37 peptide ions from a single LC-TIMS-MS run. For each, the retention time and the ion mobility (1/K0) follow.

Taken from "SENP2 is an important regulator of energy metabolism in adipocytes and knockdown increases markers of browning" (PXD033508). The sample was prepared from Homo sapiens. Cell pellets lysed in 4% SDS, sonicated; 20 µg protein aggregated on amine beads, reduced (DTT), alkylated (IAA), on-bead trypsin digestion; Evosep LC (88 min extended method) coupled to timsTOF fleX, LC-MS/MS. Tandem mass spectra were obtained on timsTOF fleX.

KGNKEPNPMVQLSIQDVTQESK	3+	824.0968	34.7	0.933
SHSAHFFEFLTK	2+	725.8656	37.5	1.018
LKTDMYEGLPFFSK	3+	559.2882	54.0	0.783
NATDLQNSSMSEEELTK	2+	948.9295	21.0	1.084
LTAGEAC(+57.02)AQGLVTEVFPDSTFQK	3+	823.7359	61.1	1.015
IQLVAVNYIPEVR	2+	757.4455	55.5	1.005
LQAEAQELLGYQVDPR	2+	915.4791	43.7	1.107
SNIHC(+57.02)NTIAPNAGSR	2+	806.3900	5.9	0.989
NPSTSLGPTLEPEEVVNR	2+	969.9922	35.0	1.124
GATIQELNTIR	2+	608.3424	26.3	0.893
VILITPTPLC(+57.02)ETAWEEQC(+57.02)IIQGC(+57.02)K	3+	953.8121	71.4	1.093
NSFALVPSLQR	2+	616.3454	43.0	0.904
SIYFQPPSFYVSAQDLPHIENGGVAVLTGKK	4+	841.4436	68.1	1.023
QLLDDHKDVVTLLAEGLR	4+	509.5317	59.4	0.791
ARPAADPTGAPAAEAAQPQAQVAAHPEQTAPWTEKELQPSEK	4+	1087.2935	25.7	1.149
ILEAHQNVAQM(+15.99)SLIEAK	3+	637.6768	20.7	0.844
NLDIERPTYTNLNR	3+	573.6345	25.2	0.800
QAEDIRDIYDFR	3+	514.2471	37.0	0.788
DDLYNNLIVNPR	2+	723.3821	41.6	0.982
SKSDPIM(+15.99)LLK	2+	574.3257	22.0	0.878
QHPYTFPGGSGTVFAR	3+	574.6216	31.7	0.833
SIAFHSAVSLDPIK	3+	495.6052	37.6	0.824
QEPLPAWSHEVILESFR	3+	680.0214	59.9	0.864
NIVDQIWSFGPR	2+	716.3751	68.9	0.943
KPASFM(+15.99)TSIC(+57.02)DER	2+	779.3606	12.0	0.999
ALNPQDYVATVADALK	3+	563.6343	71.0	0.822
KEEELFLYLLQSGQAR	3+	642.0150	65.5	0.880
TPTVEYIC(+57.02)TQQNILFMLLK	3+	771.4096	80.2	0.964
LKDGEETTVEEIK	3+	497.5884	9.4	0.803
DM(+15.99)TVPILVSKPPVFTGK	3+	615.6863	43.8	0.956
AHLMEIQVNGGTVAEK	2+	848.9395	24.4	1.067
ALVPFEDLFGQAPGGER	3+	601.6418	72.2	0.815
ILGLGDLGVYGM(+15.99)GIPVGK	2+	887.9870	65.1	1.067
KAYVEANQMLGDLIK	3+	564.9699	47.2	0.781
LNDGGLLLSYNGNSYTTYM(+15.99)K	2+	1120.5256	45.5	1.195
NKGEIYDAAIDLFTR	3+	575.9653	58.8	0.781
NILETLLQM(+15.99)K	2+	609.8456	66.2	0.893